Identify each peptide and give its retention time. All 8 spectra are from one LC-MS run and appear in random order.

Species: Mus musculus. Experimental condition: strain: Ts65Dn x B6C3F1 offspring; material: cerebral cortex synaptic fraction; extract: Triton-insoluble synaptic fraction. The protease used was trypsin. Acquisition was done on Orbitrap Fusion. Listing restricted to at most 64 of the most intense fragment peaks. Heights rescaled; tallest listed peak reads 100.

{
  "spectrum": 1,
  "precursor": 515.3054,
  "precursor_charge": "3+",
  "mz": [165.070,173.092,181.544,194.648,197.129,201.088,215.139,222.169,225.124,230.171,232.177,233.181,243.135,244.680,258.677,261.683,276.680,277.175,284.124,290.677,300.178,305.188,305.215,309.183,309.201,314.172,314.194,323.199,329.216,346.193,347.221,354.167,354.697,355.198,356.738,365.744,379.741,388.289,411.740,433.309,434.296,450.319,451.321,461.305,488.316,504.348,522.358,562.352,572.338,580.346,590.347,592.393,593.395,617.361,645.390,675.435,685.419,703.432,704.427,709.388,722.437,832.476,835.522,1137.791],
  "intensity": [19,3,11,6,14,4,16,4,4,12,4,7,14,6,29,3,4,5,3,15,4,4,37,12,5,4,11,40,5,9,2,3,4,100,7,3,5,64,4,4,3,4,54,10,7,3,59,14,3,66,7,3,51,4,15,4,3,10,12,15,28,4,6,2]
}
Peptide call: M[Oxidation]K[TMTpro]ELEAAK[TMTpro] - high, 99%
Identified fragments: 173.092: internal EA-CO; 201.088: internal EA; 215.139: internal EL-CO; 225.124: internal EL-H2O; 243.135: internal EL; 261.683: y_2^2; 290.677: b_2^2; 305.215: whole tag; 314.172: internal LEA; 346.193: b_3-H2O^2; 355.198: b_3^2; 411.740: b_4^2; 433.309: y_1-H2O; 434.296: y_1-NH3; 451.321: y_1; 504.348: y_2-H2O; 522.358: y_2; 562.352: internal K[TMTpro]E; 580.346: b_2; 593.395: y_3; 645.390: b_3-CH4SO; 675.435: internal K[TMTpro]EL; 704.427: y_4-H2O; 709.388: b_3; 722.437: y_4; 835.522: y_5
Elution time: 53.7 minutes

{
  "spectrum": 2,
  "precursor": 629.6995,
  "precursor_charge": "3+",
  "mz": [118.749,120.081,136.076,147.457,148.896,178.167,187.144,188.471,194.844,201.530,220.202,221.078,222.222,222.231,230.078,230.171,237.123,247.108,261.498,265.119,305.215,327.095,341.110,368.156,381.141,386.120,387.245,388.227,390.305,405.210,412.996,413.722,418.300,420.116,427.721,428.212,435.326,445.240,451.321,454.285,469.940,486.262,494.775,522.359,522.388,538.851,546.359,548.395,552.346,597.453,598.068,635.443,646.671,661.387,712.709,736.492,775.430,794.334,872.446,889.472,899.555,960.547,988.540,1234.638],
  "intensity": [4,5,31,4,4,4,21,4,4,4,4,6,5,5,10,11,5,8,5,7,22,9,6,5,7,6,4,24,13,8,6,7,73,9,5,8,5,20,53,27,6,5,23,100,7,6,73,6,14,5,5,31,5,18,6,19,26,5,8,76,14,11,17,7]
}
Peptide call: [TMTpro]-LQN[Deamidated]NNVYTIAK[TMTpro] - high, 98%
Identified fragments: 136.076: immonium Y; 230.078: internal N[Deamidated]N; 237.123: internal YT-CO; 247.108: internal YT-H2O; 265.119: internal YT; 305.215: whole tag; 390.305: a_1; 418.300: b_1; 451.321: y_1; 522.359: y_2; 546.359: b_2; 635.443: y_3; 661.387: b_3; 736.492: y_4; 775.430: b_4; 872.446: b_5-NH3; 889.472: b_5; 899.555: y_5; 960.547: a_6; 988.540: b_6; 1234.638: b_8-H2O
Elution time: 125.9 minutes

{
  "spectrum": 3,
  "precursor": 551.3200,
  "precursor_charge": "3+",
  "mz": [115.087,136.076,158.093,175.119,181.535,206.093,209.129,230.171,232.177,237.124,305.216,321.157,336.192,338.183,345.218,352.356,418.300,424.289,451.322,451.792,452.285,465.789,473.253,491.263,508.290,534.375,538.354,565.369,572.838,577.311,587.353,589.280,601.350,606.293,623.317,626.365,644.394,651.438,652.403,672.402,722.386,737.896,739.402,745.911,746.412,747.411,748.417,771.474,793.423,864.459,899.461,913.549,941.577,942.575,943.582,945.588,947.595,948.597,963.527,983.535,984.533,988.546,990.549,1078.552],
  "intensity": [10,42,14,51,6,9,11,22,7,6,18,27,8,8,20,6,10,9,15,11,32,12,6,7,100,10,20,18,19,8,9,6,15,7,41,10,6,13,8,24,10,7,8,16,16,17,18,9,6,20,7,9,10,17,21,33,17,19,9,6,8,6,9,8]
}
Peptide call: [TMTpro]-LRDVAAVN[Deamidated]GLYR - high, 99%
Identified fragments: 136.076: immonium Y; 158.093: y_1-NH3; 175.119: y_1; 305.216: whole tag; 321.157: y_2-NH3; 338.183: y_2; 345.218: b_3^2; 418.300: b_1; 465.789: b_6^2; 491.263: y_4-NH3; 508.290: y_4; 572.838: b_8^2; 601.350: b_9^2; 606.293: y_5-NH3; 623.317: y_5; 672.402: b_3-NH3; 722.386: y_6; 771.474: b_4-NH3; 793.423: y_7; 864.459: y_8; 913.549: b_6-NH3; 963.527: y_9; 1078.552: y_10
Elution time: 104.5 minutes

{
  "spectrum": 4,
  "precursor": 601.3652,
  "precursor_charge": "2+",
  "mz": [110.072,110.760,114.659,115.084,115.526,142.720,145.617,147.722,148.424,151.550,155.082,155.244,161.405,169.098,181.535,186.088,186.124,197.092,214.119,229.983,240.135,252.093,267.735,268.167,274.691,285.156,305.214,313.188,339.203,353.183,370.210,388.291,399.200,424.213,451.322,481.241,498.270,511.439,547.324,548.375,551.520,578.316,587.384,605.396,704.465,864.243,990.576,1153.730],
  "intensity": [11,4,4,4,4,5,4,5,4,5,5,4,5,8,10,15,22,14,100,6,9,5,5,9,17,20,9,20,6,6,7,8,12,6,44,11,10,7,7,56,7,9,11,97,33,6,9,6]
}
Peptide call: VNVGQVGPK[TMTpro] - high, 99%
Identified fragments: 155.082: internal GP; 186.088: internal GQ; 186.124: a_2; 197.092: b_2-NH3; 214.119: b_2; 285.156: internal VGQ; 305.214: whole tag; 313.188: b_3; 353.183: b_4-NH3; 370.210: b_4; 399.200: internal NVGQ; 451.322: y_1; 481.241: b_5-NH3; 498.270: b_5; 548.375: y_2; 587.384: y_3-H2O; 605.396: y_3; 704.465: y_4
Elution time: 60.1 minutes

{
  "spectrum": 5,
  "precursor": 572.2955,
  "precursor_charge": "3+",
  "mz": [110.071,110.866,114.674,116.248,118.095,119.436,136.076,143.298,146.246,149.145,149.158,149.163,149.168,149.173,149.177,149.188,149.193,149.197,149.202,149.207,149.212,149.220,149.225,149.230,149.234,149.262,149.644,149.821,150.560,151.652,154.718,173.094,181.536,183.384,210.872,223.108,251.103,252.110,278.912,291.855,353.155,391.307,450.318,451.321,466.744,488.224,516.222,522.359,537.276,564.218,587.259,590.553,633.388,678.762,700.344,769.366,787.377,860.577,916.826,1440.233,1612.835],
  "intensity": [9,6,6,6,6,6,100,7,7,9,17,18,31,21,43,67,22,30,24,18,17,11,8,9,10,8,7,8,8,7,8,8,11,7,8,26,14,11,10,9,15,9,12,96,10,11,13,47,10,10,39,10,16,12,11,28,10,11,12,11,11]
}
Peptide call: YTNHALSYDQAK[TMTpro] - high, 99%
Identified fragments: 110.071: immonium H; 136.076: immonium Y; 353.155: internal TNH; 451.321: y_1; 488.224: a_4; 516.222: b_4; 522.359: y_2; 587.259: b_5; 633.388: y_3-NH3; 700.344: b_6; 769.366: b_7-H2O; 787.377: b_7
Elution time: 49.9 minutes

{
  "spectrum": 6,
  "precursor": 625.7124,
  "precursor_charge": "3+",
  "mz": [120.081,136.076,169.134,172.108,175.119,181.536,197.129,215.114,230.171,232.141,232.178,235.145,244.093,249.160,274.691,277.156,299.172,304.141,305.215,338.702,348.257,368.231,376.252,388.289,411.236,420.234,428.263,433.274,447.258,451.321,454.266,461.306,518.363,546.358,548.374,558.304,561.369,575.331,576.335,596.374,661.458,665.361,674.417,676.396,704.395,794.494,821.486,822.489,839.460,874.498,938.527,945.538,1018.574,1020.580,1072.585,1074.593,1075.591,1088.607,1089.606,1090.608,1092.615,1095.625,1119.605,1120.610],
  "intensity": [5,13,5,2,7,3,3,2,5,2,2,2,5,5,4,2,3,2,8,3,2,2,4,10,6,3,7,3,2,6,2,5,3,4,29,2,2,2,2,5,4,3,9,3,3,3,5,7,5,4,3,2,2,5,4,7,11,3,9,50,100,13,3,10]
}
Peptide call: YK[TMTpro]QDVYLLPK[TMTpro] - high, 99%
Identified fragments: 136.076: immonium Y; 274.691: y_2^2; 305.215: whole tag; 420.234: b_4^2; 451.321: y_1; 548.374: y_2; 596.374: b_2; 661.458: y_3; 704.395: b_9-NH3^2; 839.460: b_4; 938.527: b_5
Elution time: 120.2 minutes

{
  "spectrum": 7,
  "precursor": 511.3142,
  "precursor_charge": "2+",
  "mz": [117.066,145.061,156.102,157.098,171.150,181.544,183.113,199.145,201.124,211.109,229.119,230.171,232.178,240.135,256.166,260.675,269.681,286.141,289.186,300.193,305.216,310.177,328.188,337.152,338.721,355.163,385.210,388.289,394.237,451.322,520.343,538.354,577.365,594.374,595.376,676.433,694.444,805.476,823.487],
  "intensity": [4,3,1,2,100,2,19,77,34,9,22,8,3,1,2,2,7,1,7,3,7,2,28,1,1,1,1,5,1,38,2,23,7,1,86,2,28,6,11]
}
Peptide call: VVEVGSK[TMTpro] - high, 99%
Identified fragments: 117.066: internal GS-CO; 145.061: internal GS; 157.098: internal VG; 171.150: a_2; 199.145: b_2; 201.124: internal VE-CO; 211.109: internal VE-H2O; 229.119: internal VE; 286.141: internal EVG; 300.193: a_3; 305.216: whole tag; 310.177: b_3-H2O; 328.188: b_3; 338.721: y_4-H2O^2; 385.210: internal VEVG; 451.322: y_1; 520.343: y_2-H2O; 538.354: y_2; 577.365: y_3-H2O; 595.376: y_3; 676.433: y_4-H2O; 694.444: y_4; 805.476: y_5-H2O; 823.487: y_5
Elution time: 43.4 minutes

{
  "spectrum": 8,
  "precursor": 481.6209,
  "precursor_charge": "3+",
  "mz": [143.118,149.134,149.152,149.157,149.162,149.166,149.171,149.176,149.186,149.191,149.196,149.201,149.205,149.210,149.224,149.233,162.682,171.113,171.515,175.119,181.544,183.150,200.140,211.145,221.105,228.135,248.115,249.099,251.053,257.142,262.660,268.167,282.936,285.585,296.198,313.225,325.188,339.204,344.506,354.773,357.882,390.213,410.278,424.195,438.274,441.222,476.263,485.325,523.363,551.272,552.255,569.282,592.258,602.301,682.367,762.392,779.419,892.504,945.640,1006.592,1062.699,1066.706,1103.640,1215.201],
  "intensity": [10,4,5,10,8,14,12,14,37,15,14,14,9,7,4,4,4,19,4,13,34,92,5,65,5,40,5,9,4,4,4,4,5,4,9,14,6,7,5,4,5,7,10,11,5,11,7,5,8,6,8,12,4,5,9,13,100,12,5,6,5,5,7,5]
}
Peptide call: IGGLPLIPIQHER - high, 99%
Identified fragments: 143.118: a_2; 171.113: b_2; 175.119: y_1; 200.140: a_3; 228.135: b_3; 268.167: internal GLP; 325.188: internal GGLP; 339.204: internal PIQ; 390.213: y_6^2; 410.278: a_5; 424.195: y_3-NH3; 438.274: b_5; 441.222: y_3; 476.263: internal PIQH; 551.272: y_4-H2O; 552.255: y_4-NH3; 569.282: y_4; 682.367: y_5; 762.392: y_6-NH3; 779.419: y_6; 892.504: y_7
Elution time: 127.7 minutes